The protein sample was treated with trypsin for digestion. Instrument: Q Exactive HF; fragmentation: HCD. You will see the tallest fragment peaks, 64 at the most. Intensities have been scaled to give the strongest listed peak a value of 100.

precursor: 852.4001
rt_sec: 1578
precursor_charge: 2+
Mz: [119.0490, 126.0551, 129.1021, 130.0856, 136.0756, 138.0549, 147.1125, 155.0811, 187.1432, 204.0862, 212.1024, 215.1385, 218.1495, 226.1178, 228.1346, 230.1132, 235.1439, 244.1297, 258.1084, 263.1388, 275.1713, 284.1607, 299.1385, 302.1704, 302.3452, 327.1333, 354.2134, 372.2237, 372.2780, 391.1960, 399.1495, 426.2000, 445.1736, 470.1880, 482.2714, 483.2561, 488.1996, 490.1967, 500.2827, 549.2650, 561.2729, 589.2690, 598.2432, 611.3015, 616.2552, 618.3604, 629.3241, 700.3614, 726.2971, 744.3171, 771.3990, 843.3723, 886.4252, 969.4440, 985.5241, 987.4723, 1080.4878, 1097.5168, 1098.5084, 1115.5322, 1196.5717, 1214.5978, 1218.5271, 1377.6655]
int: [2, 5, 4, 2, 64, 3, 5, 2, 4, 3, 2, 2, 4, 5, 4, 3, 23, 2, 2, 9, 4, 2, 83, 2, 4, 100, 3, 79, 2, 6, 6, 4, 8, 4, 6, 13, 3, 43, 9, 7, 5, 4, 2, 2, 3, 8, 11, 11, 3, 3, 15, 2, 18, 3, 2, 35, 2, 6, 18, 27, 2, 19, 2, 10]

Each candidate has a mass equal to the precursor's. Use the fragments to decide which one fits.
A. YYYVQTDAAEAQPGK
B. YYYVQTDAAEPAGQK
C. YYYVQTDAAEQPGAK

C, YYYVQTDAAEQPGAK.

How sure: very strong, 99%
Peak identities:
129.1021  y1-H2O
130.0856  y1-NH3
136.0756  immonium Y
147.1125  y1
155.0811  int(PG)
212.1024  int(QT-H2O)
218.1495  y2
226.1178  int(QP)
228.1346  int(VQ)
230.1132  int(QT)
235.1439  int(YV-CO)
258.1084  int(EQ)
263.1388  int(YV)
275.1713  y3
299.1385  a2
327.1333  b2
354.2134  y4-H2O
372.2237  y4
391.1960  int(YVQ)
426.2000  int(YYV)
483.2561  y5-NH3
490.1967  b3
500.2827  y5
549.2650  y11-H2O 2+
561.2729  a4
589.2690  b4
629.3241  y6
700.3614  y7
771.3990  y8
886.4252  y9
987.4723  y10
1097.5168  y11-H2O
1098.5084  y11-NH3
1115.5322  y11
1214.5978  y12
1377.6655  y13